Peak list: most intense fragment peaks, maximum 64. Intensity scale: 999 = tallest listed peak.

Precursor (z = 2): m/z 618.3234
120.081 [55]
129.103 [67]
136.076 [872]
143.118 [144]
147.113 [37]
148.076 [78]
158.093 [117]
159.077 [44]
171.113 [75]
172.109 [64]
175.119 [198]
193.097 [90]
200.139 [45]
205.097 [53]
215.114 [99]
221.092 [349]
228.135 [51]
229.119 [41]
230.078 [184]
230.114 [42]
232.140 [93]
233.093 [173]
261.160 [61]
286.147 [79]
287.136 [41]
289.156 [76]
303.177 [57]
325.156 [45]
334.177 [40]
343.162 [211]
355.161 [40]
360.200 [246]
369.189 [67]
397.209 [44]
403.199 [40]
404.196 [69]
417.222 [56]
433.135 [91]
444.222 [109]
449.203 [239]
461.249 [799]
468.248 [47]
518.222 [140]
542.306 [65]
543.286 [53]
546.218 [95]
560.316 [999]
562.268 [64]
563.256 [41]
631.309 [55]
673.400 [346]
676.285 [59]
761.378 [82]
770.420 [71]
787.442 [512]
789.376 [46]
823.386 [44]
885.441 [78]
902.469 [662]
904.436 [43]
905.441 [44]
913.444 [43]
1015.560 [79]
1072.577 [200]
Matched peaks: 560.32 [y6] | 136.08 [Y immonium] | 461.25 [y5] | 902.47 [y9] | 787.44 [y8] | 221.09 [b2] | 673.40 [y7] | 360.20 [y4] | 449.20 [b4] | 343.16 [int IDN] | 1072.58 [y11] | 175.12 [y1] | 230.08 [int DN] | 143.12 [int GI-CO] | 158.09 [y1-NH3] | 444.22 [y5-NH3] | 215.11 [y2-NH3] | 546.22 [b5-NH3] | 232.14 [y2] | 193.10 [a2] | 1015.56 [y10] | 885.44 [y9-NH3] | 171.11 [int GI] | 770.42 [y8-NH3] | 542.31 [y6-H2O] | 303.18 [y3] | 543.29 [y6-NH3] | 228.14 [int NL] | 200.14 [int NL-CO] | 159.08 [int TG] | 230.11 [int TGA] | 287.14 [int TGAG] | 229.12 [int ID] | 334.18 [b3]
Match: YGIDNLVTGAGR - 99%
Theoretical neutral mass: 1234.6306 Da
Matched intensity: 79%
Bonds covered: 11 of 11
Residues the ladder does not order: none

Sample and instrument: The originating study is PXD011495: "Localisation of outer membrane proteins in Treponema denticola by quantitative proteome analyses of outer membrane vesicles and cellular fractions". Origin (species): Treponema denticola ATCC 35405. The sample: strain: ATCC 35405. The peptides result from digestion with trypsin. Instrument: Q Exactive; fragmentation: HCD.